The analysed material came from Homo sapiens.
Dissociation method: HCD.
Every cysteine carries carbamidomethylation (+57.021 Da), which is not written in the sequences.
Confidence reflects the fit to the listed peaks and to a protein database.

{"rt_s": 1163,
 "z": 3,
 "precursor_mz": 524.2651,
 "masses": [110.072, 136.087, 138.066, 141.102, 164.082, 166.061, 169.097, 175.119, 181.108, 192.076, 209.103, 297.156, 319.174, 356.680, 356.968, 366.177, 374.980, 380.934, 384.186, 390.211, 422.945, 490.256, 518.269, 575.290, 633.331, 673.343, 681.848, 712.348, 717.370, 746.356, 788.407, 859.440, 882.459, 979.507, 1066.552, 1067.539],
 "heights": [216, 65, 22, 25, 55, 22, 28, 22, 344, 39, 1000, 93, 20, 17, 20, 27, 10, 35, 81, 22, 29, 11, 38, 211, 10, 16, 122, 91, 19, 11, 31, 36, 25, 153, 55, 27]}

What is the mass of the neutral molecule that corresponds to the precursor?
Applying (m/z − 1.00728) × 3 yields 1569.773 Da.

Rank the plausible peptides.
#1 HAPAQSPGLHGGAAGSR 0.99

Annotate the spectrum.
[(110.072, "imm H"), (141.102, "int. AP-CO"), (169.097, "int. AP"), (175.119, "y1"), (181.108, "a2"), (209.103, "b2"), (297.156, "int. PAQ"), (319.174, "y3"), (356.680, "y8²⁺"), (384.186, "int. PAQS"), (390.211, "y4"), (490.256, "y11²⁺"), (518.269, "y6"), (575.290, "y7"), (633.331, "y14²⁺"), (673.343, "y15-NH3²⁺"), (681.848, "y15²⁺"), (712.348, "y8"), (717.370, "y16²⁺"), (746.356, "b8"), (859.440, "b9"), (882.459, "y10"), (979.507, "y11"), (1066.552, "y12")]

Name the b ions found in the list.
b2, b8 and b9.

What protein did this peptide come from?
Serine/threonine-protein kinase SIK1 (SIK1, P57059), residues 629 to 645.

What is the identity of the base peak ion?
The annotation at m/z 209.103 is b2, which stands for the first 2 residues (HA), charge 1+.

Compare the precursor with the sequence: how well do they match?
Expected m/z 524.2660; deviation -1.6 ppm.